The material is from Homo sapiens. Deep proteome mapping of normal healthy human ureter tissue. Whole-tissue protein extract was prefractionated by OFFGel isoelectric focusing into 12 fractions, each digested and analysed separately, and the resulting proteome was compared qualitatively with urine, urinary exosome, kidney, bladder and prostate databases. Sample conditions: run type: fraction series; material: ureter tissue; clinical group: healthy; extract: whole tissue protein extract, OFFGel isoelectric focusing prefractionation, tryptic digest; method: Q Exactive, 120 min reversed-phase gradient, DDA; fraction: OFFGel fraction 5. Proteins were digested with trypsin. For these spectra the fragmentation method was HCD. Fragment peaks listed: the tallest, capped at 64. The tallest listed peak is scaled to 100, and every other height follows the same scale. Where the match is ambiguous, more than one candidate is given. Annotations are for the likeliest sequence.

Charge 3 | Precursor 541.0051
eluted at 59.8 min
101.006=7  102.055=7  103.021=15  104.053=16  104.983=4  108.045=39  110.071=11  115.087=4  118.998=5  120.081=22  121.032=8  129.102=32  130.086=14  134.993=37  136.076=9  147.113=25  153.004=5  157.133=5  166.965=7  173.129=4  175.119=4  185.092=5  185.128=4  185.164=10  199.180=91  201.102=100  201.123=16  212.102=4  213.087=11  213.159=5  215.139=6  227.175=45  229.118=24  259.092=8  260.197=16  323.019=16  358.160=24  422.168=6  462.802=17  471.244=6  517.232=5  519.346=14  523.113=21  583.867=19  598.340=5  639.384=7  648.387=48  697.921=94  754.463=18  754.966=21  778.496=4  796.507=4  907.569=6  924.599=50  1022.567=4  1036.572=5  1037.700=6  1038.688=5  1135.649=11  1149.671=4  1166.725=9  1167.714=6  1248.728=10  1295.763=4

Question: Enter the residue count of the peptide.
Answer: Residues: 14.

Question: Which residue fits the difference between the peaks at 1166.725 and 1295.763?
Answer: With a residue mass of 129.043, glutamate (E) matches the gap of 129.038.

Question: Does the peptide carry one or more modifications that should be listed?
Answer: No modifications to list.

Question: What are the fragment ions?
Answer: immonium E 102.06 | y1-H2O 129.10 | y1-NH3 130.09 | y1 147.11 | internal LV-CO 185.16 | a2 199.18 | internal VE-CO 201.12 | internal LV 213.16 | b2 227.18 | internal VE 229.12 | internal EE 259.09 | y2 260.20 | internal VEE 358.16 | y8 2+ 462.80 | internal LVEE 471.24 | y9 2+ 519.35 | y10 2+ 583.87 | y11-H2O 2+ 639.38 | y11 2+ 648.39 | y12 2+ 697.92 | y13 2+ 754.46 | y13 2+ isotope 754.97 | y8-NH3 907.57 | y8 924.60 | y10 1166.73 | b11 1248.73 | y11 1295.76

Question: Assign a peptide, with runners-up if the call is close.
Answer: LLVEELPLRQGILK
Reliability: very strong

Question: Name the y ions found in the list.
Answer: y1, y2, y8, y9, y10, y11, y12 and y13.

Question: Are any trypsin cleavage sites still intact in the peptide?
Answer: The enzyme failed to cut after R9, giving a count of 1.